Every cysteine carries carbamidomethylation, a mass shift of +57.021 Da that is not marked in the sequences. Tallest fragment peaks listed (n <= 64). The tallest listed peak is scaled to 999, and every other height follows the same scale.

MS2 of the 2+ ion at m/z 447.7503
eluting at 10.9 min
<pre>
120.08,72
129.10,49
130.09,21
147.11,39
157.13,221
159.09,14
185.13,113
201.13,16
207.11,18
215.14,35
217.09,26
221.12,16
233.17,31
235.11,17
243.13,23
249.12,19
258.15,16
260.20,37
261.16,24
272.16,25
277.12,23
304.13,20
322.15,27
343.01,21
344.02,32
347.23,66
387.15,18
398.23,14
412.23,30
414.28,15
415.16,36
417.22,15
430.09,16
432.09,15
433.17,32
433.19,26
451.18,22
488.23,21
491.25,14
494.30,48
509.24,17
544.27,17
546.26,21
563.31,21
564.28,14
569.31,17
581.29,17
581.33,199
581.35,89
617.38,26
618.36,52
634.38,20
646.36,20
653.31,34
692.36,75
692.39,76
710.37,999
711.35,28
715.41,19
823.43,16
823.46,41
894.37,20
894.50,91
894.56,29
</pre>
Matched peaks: 710.37 y6, 157.13 a2, 581.33 y5, 185.13 b2, 894.50 precursor, 692.36 y6-H2O, 120.08 Imm-F, 347.23 y3, 129.10 y1-H2O, 494.30 y4, 823.46 y7, 147.11 y1, 260.20 y2, 215.14 internal LE-CO, 412.23 y7++, 243.13 internal LE, 451.18 internal ESFS, 130.09 y1-NH3, 563.31 y5-H2O, 207.11 internal SF-CO, 235.11 internal SF, 201.13 internal SL
Sequence: ALESFSLK
Probability: 99%
Modified residues: none
Theoretical neutral mass: 893.4858 Da
Error: +0.2 ppm
Cleavages seen: 7 of 7

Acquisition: The biological material was derived from Strongyloides stercoralis. 10,000 iL3 lysed in RapiGest/TEAB with sonication; reduced (TCEP), alkylated (iodoacetamide), trypsin-digested, C18 cleanup. Micro-LC (Halo C18) and nano-LC (PepMap C18) with TripleTOF 5600+ DDA; searched with ProteinPilot/Mascot against S. stercoralis UniProt. Sample conditions: material: infective third-stage larvae (iL3); time: 3 days agar plate culture; extract: RapiGest SF in TEAB lysate, tryptic digest. Digestion enzyme: trypsin. MS/MS acquired on TripleTOF 5600.